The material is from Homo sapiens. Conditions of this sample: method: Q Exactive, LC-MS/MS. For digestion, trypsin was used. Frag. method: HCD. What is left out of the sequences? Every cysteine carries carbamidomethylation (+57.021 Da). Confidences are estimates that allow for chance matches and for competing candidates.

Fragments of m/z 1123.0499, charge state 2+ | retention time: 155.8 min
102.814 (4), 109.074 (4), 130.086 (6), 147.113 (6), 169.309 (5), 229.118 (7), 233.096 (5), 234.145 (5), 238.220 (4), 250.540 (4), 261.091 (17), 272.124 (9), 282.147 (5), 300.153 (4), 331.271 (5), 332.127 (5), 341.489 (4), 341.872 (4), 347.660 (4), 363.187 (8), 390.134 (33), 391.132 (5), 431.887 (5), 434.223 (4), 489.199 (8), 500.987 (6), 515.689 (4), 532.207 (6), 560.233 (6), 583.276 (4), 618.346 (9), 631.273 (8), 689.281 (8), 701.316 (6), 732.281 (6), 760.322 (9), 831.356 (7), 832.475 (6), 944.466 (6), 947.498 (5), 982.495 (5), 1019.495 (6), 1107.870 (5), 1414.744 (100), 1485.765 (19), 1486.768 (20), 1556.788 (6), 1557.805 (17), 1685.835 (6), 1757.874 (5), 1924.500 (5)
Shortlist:
* MEEVAEAAPQELDTIALASEK (almost certain)
Molecular formula: C95H157N23O37S; Explained intensity: 67%; Bond coverage: 13 of 20; Taxon: Homo sapiens
Assigned peaks: {"130.086": "y1-NH3", "147.113": "y1", "229.118": "int(EV)", "233.096": "a2", "261.091": "b2", "272.124": "int(AEA)", "300.153": "int(EVA)", "363.187": "y3", "390.134": "b3", "434.223": "y4", "489.199": "b4", "560.233": "b5", "618.346": "y6", "689.281": "b6", "760.322": "b7", "831.356": "b8", "832.475": "y8", "947.498": "y9", "1414.744": "y13", "1485.765": "y14", "1486.768": "y14 13C", "1556.788": "y15", "1685.835": "y16"}